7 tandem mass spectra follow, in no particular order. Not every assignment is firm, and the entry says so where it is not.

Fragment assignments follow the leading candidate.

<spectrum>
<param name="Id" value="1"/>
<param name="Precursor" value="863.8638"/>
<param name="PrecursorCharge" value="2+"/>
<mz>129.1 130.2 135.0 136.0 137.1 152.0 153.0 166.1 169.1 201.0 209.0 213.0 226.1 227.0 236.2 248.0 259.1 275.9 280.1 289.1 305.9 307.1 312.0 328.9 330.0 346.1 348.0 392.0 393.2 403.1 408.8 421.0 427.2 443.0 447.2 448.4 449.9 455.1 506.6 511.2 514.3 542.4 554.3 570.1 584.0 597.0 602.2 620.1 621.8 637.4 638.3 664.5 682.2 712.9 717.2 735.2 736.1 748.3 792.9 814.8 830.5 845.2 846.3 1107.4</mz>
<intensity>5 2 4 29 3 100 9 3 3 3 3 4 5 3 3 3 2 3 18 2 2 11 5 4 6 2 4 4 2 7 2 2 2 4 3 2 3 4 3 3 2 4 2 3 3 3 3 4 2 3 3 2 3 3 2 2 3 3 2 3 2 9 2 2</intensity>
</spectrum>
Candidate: no reliable match

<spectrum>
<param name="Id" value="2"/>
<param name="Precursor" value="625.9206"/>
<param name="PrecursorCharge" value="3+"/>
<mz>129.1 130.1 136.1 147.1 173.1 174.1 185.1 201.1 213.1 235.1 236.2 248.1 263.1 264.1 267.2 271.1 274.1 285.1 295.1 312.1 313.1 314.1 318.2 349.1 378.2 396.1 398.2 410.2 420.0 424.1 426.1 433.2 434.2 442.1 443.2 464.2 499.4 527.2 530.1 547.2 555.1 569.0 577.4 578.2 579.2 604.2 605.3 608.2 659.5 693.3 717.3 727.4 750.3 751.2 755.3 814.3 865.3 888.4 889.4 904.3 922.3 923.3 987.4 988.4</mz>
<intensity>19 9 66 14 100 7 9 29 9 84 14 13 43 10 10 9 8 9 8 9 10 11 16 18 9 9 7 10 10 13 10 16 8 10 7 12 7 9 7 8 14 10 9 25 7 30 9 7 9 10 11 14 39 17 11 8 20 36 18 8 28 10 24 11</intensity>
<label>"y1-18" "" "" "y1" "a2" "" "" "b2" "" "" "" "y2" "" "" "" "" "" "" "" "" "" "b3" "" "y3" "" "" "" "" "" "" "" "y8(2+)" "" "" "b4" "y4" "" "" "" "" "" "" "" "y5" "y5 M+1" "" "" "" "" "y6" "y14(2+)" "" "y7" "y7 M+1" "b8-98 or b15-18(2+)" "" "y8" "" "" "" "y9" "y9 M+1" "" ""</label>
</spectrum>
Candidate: TVLES[Phospho]GGETGDGDNDTTK
Chance of being right: 90%
Could also be: TVLESGGET[Phospho]GDGDNDTTK (5%)
The doubt is over which residue is modified.
Residues the ladder does not order: T1-V2, S5-T9

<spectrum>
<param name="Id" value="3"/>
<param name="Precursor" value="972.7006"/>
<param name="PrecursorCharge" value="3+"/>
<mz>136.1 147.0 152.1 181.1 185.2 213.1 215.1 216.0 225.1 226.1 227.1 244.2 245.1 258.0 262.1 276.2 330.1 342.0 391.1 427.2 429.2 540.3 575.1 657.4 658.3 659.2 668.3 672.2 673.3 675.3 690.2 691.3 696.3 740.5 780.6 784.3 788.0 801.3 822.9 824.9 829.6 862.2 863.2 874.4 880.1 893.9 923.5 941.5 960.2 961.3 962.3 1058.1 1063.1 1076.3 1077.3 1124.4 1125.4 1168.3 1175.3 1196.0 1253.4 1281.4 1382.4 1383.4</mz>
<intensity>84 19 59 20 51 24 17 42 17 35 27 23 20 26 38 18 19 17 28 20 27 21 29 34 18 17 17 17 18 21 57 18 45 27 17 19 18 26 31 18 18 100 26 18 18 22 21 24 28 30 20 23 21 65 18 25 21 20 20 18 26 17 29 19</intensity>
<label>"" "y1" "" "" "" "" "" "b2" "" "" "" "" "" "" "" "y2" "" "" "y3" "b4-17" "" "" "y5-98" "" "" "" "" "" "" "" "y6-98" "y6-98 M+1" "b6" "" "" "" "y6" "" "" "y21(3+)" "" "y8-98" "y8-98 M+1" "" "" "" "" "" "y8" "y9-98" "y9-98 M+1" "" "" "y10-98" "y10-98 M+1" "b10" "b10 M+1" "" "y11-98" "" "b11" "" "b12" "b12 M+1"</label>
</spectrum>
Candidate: SQLDDHPESDEENFVDVGDDS[Phospho]DDEK
Chance of being right: 99%
Could also be: none
Residues the ladder does not order: S1-Q2, L3-D4, D5-H6, P7-D10, N13-V17, G18-D19, D20-D22

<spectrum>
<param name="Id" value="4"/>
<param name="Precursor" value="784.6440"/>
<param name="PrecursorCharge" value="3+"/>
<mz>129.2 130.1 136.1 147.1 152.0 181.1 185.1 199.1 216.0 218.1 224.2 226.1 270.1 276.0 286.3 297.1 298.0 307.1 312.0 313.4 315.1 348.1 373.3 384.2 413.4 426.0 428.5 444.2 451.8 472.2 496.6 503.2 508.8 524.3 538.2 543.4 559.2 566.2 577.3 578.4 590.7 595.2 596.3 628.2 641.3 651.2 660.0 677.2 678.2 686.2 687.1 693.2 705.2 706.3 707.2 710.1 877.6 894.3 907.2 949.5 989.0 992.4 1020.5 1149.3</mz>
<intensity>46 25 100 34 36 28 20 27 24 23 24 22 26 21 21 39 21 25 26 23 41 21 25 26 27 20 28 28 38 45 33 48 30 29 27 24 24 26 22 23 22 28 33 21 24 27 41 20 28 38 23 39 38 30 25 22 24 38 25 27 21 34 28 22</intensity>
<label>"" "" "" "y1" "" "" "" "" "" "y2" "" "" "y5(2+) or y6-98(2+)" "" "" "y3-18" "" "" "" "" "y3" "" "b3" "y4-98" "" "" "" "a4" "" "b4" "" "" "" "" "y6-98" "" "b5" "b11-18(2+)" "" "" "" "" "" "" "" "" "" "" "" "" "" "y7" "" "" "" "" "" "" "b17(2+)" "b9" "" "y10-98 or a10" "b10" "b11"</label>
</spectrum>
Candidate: KEDVSESSSAELDS[Phospho]DGPGS[Phospho]PAK
Chance of being right: 95%
Could also be: none
Residues the ladder does not order: K1-D3, E6-S9, L12-D15, G16-P17, G18-S19

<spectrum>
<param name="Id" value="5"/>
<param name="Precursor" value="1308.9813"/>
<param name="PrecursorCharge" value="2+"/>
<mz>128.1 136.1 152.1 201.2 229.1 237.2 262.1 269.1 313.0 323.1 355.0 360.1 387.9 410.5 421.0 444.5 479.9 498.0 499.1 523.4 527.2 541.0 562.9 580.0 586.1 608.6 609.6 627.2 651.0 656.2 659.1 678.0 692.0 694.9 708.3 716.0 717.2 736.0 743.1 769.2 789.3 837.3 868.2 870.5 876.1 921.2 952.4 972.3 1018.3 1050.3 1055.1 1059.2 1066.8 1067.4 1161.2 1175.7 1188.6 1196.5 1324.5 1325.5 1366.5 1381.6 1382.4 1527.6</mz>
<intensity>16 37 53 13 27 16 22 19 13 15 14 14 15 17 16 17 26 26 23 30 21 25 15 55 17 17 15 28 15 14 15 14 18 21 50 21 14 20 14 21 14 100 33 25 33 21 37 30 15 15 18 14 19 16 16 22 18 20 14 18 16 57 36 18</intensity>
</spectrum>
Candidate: not identified

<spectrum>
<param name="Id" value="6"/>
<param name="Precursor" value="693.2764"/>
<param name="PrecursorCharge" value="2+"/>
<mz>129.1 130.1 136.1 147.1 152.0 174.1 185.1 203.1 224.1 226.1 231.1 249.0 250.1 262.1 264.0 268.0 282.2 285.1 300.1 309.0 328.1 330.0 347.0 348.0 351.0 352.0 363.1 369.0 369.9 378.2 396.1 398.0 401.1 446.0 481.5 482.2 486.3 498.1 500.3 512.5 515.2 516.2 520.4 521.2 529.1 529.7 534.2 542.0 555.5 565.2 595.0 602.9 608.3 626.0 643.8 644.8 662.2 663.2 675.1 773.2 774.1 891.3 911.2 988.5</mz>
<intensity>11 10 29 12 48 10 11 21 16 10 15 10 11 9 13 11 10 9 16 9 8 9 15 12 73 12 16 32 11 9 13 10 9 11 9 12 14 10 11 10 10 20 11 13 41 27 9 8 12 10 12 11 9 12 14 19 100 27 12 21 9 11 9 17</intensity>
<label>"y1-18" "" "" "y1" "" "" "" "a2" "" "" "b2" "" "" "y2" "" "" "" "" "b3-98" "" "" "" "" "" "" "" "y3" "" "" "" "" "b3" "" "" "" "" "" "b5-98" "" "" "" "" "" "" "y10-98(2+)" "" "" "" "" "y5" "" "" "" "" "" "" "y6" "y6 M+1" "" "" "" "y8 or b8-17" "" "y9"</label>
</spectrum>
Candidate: TES[Phospho]PTQPSDTDK
Chance of being right: 99%
Could also be: none
Residues the ladder does not order: T1-E2, P4-Q6, S8-D9

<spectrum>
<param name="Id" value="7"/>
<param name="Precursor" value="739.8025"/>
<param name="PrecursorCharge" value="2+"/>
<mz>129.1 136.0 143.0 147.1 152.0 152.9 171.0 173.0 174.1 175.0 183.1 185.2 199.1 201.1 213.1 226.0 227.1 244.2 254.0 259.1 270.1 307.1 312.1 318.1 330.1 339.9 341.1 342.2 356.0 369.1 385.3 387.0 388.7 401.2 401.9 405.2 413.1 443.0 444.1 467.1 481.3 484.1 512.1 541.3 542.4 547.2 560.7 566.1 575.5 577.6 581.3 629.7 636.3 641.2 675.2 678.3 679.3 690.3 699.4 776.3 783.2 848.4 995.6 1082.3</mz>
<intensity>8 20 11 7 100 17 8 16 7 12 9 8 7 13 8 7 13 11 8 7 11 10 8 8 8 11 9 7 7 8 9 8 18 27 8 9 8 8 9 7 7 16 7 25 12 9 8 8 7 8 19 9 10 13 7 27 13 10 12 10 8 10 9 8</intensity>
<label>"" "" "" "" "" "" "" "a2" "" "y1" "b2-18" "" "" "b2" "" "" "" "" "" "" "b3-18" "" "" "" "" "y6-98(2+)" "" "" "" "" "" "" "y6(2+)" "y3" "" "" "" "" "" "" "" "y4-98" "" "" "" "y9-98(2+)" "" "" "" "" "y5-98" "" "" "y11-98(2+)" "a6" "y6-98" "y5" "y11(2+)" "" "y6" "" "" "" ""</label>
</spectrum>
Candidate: VTSFST[Phospho]PPT[Phospho]PER
Chance of being right: 40%
Could also be: VTSFS[Phospho]TPPT[Phospho]PER (35%); VTS[Phospho]FSTPPT[Phospho]PER (25%)
The doubt is over which residue is modified.

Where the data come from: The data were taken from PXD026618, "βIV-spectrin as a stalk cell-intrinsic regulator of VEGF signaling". The sample was prepared from Mus musculus. The experiment used Orbitrap Fusion Lumos as its mass spectrometer. Fragment tolerance: 0.5 m/z.